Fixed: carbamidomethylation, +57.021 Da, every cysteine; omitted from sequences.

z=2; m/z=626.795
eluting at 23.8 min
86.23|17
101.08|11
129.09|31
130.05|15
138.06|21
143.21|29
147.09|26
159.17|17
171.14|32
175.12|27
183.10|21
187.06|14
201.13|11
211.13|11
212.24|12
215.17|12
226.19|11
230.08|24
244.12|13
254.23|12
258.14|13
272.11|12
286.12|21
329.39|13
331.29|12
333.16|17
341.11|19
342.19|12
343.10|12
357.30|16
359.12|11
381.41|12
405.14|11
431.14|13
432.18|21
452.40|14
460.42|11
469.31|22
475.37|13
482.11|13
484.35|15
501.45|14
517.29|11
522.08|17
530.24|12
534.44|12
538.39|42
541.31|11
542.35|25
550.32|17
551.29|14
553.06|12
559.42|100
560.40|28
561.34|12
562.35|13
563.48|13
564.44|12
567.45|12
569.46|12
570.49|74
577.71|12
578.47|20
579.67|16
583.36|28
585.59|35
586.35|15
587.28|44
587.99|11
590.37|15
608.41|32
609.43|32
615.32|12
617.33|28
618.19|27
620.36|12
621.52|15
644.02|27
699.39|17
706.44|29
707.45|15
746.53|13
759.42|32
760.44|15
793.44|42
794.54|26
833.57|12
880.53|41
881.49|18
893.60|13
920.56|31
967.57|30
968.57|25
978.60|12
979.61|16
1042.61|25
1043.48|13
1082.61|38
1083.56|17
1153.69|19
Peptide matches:
#1 VADSSSFPETGR, 0.99
Modified residues: none
Calculated monoisotopic mass: 1251.5731 Da
Fragment matches: y5 (559.42), y7 (793.44), y8 (880.53), y10 (1082.61), b2 (171.14), b9 (920.56), y9 (967.57), y6 (706.44), a2 (143.21), y5 13C (560.40), y1 (175.12), y7 13C (794.54), b3 (286.12), y11 (1153.69), y8 13C (881.49), y3 (333.16), y10 13C (1083.56), y6 13C (707.45), y9++ (484.35), y2-NH3 (215.17), b5 (460.42)

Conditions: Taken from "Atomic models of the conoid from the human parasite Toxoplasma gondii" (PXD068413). Sample from Toxoplasma gondii. Peptides were produced with trypsin as the protease. The instrument in this experiment was Orbitrap Eclipse. The fragment scans are low resolution (about ±0.5 m/z).